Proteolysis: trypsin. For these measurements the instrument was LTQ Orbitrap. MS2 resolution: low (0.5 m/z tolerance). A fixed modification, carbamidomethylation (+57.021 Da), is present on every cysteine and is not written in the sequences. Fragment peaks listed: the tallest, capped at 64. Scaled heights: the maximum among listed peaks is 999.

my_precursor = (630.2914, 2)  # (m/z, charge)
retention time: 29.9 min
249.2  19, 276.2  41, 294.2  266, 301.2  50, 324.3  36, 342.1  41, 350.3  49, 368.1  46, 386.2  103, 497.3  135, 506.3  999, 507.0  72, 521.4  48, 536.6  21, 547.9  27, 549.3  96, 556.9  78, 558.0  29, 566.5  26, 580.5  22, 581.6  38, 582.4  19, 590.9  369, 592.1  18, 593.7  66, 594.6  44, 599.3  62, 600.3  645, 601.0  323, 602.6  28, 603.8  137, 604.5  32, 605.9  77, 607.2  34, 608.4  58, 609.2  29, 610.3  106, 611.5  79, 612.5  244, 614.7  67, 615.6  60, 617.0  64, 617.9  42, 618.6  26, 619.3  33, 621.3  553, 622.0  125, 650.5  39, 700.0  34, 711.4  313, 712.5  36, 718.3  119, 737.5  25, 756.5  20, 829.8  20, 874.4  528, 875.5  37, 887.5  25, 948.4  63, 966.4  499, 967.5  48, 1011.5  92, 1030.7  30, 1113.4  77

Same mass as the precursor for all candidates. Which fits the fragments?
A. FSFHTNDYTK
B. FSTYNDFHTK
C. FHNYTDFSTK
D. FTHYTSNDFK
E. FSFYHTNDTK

Answer: D
b and y ions matched to peaks: 4 for A, 5 for B, 3 for C, 14 for D and 4 for E.

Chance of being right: 0.99
Labelled peaks: {"506.3": "y8++", "621.3": "precursor-H2O++", "874.4": "y7", "966.4": "b8", "711.4": "y6", "294.2": "y2", "497.3": "y8-H2O++", "610.3": "y5", "386.2": "b3", "549.3": "b4", "1011.5": "y8", "556.9": "y9++", "1113.4": "b9", "948.4": "b8-H2O", "521.4": "a4", "967.5": "b8 isotope", "368.1": "b3-H2O", "276.2": "y2-H2O", "875.5": "y7 isotope", "712.5": "y6 isotope", "249.2": "b2"}